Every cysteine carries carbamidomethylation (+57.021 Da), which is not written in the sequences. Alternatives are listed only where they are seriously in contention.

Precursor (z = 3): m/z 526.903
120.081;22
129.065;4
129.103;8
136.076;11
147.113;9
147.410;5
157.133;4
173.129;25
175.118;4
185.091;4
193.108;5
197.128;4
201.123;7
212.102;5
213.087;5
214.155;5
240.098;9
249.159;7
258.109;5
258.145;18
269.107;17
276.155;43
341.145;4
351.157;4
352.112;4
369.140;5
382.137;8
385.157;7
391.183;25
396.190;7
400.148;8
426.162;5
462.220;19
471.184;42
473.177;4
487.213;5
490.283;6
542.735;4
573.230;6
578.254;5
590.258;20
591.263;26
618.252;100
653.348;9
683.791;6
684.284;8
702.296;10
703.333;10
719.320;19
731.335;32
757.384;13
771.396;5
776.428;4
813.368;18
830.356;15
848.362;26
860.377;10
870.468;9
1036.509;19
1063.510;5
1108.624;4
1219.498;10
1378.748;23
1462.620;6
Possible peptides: {"HMMAFIEQEAN(+0.98)EK": "confident"}
Chemical formula: C67H103N17O23S2 | Calculated mass: 1577.6854 Da | Cleavages seen: 11 of 12 | Order taken from the database: H1-M2
Interpreted peaks:
imm. F	120.08
y(1)-H2O	129.10
y(1)	147.11
internal EQ-H2O	240.10
internal EQ	258.11
y(2)-H2O	258.15
b(2)	269.11
y(2)	276.16
y(6)-H2O 2+	351.16
b(3)-H2O	382.14
y(3)	391.18
b(3)	400.15
y(4)	462.22
b(4)	471.18
a(5)	590.26
y(5)	591.26
b(5)	618.25
y(6)-NH3	702.30
y(6)	719.32
b(6)	731.34
y(7)-H2O	830.36
y(7)	848.36
b(7)	860.38

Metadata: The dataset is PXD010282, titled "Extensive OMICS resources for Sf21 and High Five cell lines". The study's record names Spodoptera frugiperda and Trichoplusia ni. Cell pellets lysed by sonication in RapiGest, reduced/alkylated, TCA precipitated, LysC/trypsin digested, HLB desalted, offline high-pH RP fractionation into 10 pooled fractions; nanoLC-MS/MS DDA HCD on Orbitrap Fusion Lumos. Sample conditions: strain: High Five; material: cells; extract: tryptic peptides, high pH reversed-phase prefractionated; method: MaxQuant Andromeda peak list, HCD FTMS. The digest was prepared with trypsin. Charge deconvolution was applied to those fragments whose charge was readable.